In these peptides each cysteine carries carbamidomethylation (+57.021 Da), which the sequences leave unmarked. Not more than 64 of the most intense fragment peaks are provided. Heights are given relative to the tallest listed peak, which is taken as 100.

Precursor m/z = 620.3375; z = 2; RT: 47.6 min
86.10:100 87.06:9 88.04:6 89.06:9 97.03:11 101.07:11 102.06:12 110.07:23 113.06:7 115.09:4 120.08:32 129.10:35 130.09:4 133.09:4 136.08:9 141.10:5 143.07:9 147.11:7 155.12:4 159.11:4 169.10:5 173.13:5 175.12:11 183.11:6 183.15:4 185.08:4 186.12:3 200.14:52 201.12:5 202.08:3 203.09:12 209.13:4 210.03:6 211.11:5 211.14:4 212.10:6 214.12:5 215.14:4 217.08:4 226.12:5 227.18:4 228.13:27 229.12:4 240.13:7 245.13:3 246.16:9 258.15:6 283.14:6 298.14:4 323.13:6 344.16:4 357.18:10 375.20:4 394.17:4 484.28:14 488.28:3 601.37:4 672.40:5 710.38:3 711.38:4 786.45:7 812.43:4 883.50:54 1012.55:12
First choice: NIEPNALLQ(+0.98)AR, 99%
Chemical formula: C53H90N16O18
Monoisotopic mass: 1238.6619 Da
Precursor mass error: -1.2 ppm
Backbone bonds with an ion: 9 of 10
Observed mass: 1238.660 Da
Order taken from the database: N1-I2
Assignments: y1+ = 175.12, y2+ = 246.16, y3+ = 375.20, y4+ = 488.28, y5+ = 601.37, y6+ = 672.40, y7+ = 786.45, y8+ = 883.50, y9+ = 1012.55, b2+ = 228.13, b3+ = 357.18, b2-NH3+ = 211.11, a1+ = 87.06, a2+ = 200.14, internal PN = 212.10, internal LL = 227.18, internal PNA = 283.14, immonium L/I = 86.10, immonium E = 102.06

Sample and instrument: The peptides result from digestion with trypsin. Precursors were fragmented using HCD; instrument: Q Exactive HF.